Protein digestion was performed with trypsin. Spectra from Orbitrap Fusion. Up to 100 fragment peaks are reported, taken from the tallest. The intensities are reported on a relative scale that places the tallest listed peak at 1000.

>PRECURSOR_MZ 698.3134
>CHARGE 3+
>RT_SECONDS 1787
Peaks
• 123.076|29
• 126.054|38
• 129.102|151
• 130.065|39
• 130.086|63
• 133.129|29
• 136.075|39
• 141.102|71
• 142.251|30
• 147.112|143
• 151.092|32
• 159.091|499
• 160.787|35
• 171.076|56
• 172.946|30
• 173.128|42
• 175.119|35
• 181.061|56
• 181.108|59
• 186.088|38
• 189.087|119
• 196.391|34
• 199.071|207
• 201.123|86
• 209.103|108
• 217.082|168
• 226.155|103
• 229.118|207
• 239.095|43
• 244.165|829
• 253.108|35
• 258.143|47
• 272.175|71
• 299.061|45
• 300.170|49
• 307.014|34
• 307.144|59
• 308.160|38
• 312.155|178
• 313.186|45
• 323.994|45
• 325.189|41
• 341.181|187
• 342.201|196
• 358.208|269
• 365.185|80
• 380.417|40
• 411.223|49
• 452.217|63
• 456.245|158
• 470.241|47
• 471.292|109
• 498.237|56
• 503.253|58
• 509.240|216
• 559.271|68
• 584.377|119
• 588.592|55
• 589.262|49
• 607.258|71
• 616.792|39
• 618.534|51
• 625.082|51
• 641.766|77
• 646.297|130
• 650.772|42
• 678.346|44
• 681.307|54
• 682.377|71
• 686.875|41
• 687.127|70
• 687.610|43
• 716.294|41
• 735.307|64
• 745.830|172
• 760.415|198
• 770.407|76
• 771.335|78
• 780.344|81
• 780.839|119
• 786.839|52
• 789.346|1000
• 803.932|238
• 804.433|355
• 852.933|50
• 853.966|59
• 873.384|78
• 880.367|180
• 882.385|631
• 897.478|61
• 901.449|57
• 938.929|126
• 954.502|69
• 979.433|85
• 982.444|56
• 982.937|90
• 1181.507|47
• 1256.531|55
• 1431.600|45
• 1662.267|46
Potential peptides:
#1 ESLWSEEDRDSIHGSSMK - 0.99
PTMs: none
Formula: C86H133N25O34S
Error: +0.8 ppm
Intensity explained: 43%
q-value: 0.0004
Observed mass: 2091.918 Da
Order not fixed by the main ion series: R9-I12, S16-M17
Explained peaks: 147.112 (y1+), 365.185 (y3+), 452.217 (y4+), 509.240 (y5+), 646.297 (y6+), 559.271 (y10++), 616.792 (y11++), 681.307 (y12++), 745.830 (y13++), 789.346 (y14++), 882.385 (y15++), 588.592 (y15+++), 938.929 (y16++), 982.444 (y17++), 217.082 (b2+), 129.102 (y1-H2O+), 130.086 (y1-NH3+), 780.344 (y14-H2O++), 780.839 (y14-NH3++), 873.384 (y15-H2O++), 199.071 (b2-H2O+), 312.155 (b3-H2O+), 498.237 (b4-H2O+), 189.087 (a2+), 159.091 (immonium W), 982.937 (y17++ M+1)